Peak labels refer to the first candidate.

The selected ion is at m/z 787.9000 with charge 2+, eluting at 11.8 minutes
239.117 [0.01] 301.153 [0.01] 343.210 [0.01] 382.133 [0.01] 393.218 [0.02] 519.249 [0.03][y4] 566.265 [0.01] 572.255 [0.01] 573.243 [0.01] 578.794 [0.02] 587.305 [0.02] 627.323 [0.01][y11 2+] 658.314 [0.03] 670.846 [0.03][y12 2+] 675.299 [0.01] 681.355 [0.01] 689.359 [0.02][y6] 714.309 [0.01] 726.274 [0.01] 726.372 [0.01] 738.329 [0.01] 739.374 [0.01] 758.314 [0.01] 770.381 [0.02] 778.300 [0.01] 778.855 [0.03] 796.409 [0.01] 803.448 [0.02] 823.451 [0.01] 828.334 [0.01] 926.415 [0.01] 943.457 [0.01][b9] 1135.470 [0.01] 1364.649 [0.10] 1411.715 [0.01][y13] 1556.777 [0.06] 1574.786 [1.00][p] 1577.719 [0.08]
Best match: YASVNTHLGIEQSR (prob. 0.90)
Molecular formula: C67H107N21O23; Precursor error: +0.4 ppm; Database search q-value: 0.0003; Protein: Casein kinase I homolog HRR25 (HRR25, P29295); Location: 179-192; Observed mass: 1573.785 Da; Residues the ladder does not order: V4-L8, E11-R14

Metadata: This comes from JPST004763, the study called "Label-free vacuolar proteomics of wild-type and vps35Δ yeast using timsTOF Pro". Species of origin: Saccharomyces cerevisiae. Sample conditions: strain: BY4741; material: isolated vacuoles; genotype: vps35 deletion; time: stationary phase. Protein cleavage by trypsin. MS/MS acquired on timsTOF Pro.